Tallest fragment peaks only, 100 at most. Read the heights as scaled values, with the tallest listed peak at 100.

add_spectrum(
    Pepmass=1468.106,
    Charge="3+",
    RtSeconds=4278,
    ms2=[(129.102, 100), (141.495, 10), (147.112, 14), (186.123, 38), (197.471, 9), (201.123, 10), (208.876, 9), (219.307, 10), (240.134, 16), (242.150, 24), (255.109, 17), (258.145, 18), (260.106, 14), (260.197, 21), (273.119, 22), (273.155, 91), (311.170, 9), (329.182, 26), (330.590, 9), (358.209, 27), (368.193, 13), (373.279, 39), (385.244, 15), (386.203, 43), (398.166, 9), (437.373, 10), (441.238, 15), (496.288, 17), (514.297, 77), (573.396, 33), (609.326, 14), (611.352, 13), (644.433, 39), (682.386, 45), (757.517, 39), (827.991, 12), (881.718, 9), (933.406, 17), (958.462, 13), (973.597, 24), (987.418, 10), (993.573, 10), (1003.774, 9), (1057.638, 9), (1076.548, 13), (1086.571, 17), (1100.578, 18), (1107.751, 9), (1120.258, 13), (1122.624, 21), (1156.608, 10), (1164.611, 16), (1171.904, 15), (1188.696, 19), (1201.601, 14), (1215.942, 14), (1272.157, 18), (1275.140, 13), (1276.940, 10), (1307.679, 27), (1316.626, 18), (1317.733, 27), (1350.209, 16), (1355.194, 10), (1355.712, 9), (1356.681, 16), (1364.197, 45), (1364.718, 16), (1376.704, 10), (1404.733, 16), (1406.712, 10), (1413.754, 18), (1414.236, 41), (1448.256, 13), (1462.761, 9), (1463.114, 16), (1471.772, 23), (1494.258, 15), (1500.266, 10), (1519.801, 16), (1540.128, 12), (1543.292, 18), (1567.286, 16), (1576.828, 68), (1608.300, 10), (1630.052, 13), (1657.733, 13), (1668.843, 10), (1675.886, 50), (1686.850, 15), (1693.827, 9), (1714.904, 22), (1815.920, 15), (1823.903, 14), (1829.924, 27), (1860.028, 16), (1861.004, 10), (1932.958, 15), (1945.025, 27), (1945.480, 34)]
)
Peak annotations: 147.112 = y1 +K | 260.197 = y2 +I | 373.279 = y3 +L | 573.396 = y5 +SI | 644.433 = y6 +A | 757.517 = y7 +L | 973.597 = y9 +TD | 1188.696 = y11 +NT | 1317.733 = y12 +E | 1576.828 = y14 +C[+57.0215]V | 1675.886 = y15 +V | 1860.028 = y17 +AL | 1945.025 = y34²⁺ | 242.150 = b3 +AGI | 329.182 = b4 +S | 386.203 = b5 +G | 514.297 = b6 +K | 611.352 = b7 +P | 682.386 = b8 +A | 993.573 = b11 +PTI | 1122.624 = b12 +E | 1471.772 = b14 +WY | 1714.904 = b16 +KD | 1829.924 = b17 +D | 1100.578 = b20²⁺ +KEL | 1164.611 = b21²⁺ +Q | 1272.157 = b23²⁺ +TN | 1307.679 = b24²⁺ +A | 1364.197 = b25²⁺ +L | 1413.754 = b26²⁺ +V | 1543.292 = b28²⁺ +C[+57.0215]V | 129.102 = y1-H2O | 311.170 = b4-H2O | 368.193 = b5-H2O | 496.288 = b6-H2O | 1355.194 = b25-H2O²⁺ | 1355.712 = b25-NH3²⁺ | 1404.733 = b26-H2O²⁺ | 358.209 = a5 | 186.123 = internal GK | 201.123 = internal IS | 240.134 = internal KE-H2O | 258.145 = internal KE | 260.106 = internal VC[+57.0215] | 273.155 = internal SGK | 385.244 = internal LASI | 441.238 = internal PTIE | 609.326 = internal PAPTIE
Hits:
  AGISGKPAPTIEWYKDDKELQTNALVC[+57.0215]VENTTDLASILIK (confidence 99%)
Modified residues: carbamidomethylation on C27
Elemental formula: C195H317N49O64S
Monoisotopic mass: 4401.2778 Da
Backbone bonds with an ion: 26 of 39
Protein match: Titin (TTN, Q8WZ42)
Residues: 27821-27860
Organism: Homo sapiens
Measured neutral mass: 4401.296 Da
Residues whose order the peaks leave open: A1-I3, P9-I11, W13-Y14, K15-D16, K18-L20, T22-N23, C27-V28, N30-T31, T32-D33, S36-I37

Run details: The specimen is from Homo sapiens. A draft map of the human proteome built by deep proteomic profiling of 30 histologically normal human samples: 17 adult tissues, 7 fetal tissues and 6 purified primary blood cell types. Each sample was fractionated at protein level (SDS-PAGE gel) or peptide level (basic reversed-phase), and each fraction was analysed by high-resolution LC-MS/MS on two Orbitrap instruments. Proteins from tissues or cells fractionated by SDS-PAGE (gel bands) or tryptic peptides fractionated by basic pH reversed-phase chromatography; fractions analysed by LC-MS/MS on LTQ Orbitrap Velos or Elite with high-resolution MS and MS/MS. Sample details: clinical group: histologically normal; time: fetal; material: heart; extract: basic reversed-phase peptide fractionation; method: basic reversed-phase fractionation, LTQ Orbitrap Elite; fraction: 23. Protein cleavage by trypsin. The experiment used HCD for fragmentation.